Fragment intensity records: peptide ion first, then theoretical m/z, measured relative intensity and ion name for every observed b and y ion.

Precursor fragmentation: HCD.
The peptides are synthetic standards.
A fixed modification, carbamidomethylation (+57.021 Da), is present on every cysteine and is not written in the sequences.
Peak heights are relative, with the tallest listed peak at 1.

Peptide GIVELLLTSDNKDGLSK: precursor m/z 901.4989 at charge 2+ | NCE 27
147.113 (0.059) "y1"
171.113 (0.101) "b2"
234.145 (0.236) "y2"
270.181 (0.188) "b3"
347.229 (0.017) "y3"
399.224 (0.387) "b4"
404.250 (0.242) "y4"
512.308 (0.531) "b5"
519.277 (0.100) "y5"
532.765 (0.010) "y10²⁺"
589.307 (0.036) "y11²⁺"
625.392 (0.544) "b6"
645.849 (0.100) "y12²⁺"
647.372 (0.049) "y6"
702.391 (0.166) "y13²⁺"
728.388 (0.014) "b14²⁺"
738.476 (0.216) "b7"
761.415 (0.193) "y7"
766.912 (0.228) "y14²⁺"
816.446 (0.261) "y15²⁺"
828.446 (0.008) "b16²⁺"
839.524 (0.106) "b8"
872.988 (0.019) "y16²⁺"
876.442 (0.180) "y8"
926.556 (0.011) "b9"
963.474 (0.517) "y9"
1041.583 (0.016) "b10"
1064.522 (1.000) "y10"
1155.626 (0.010) "b11"
1177.606 (0.789) "y11"
1290.690 (0.497) "y12"
1398.747 (0.119) "b13"
1403.774 (0.147) "y13"
1455.769 (0.036) "b14"
1532.817 (0.090) "y14"
1568.853 (0.108) "b15"
1631.885 (0.016) "y15"
1655.885 (0.032) "b16"

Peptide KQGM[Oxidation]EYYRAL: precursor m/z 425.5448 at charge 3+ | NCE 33
132.102 (0.091) "y1"
203.139 (0.037) "y2"
231.112 (0.031) "b4²⁺"
257.161 (0.037) "b2"
261.655 (0.017) "y4²⁺"
295.634 (0.020) "b5²⁺"
314.182 (0.108) "b3"
359.240 (0.214) "y3"
461.218 (0.087) "b4"
522.303 (1.000) "y4"
536.748 (0.011) "b8²⁺"
572.266 (0.023) "b9²⁺"
590.260 (0.165) "b5"
685.367 (0.157) "y5"
753.324 (0.006) "b6"
814.409 (0.042) "y6"

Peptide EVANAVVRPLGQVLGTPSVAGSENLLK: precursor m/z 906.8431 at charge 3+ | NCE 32
147.113 (0.080) "y1"
229.118 (0.247) "b2"
244.166 (0.020) "y4²⁺"
260.197 (0.092) "y2"
300.155 (0.086) "b3"
373.281 (0.048) "y3"
414.198 (0.072) "b4"
485.235 (0.184) "b5"
487.324 (0.125) "y4"
557.809 (0.358) "y11²⁺"
584.304 (0.070) "b6"
608.333 (0.037) "y12²⁺"
616.366 (0.052) "y5"
617.849 (0.140) "b12²⁺"
667.383 (0.112) "b13²⁺"
683.372 (0.033) "b7"
703.398 (0.091) "y6"
760.420 (0.392) "y7"
802.960 (0.025) "b16²⁺"
831.457 (0.485) "y8"
839.473 (0.206) "b8"
930.525 (0.150) "y9"
936.526 (0.020) "b9"
1017.557 (0.211) "y10"
1018.579 (0.179) "y20²⁺"
1049.610 (0.063) "b10"
1068.113 (0.125) "y21²⁺"
1106.632 (0.086) "b11"
1114.610 (1.000) "y11"
1116.603 (0.151) "b23²⁺"
1117.647 (0.142) "y22²⁺"
1153.166 (0.069) "y23²⁺"
1210.187 (0.062) "y24²⁺"
1215.658 (0.097) "y12"
1234.690 (0.148) "b12"
1245.706 (0.102) "y25²⁺"
1272.679 (0.352) "y13"
1333.759 (0.173) "b13"
1385.763 (0.119) "y14"
1446.843 (0.093) "b14"
1503.864 (0.067) "b15"
1604.912 (0.139) "b16"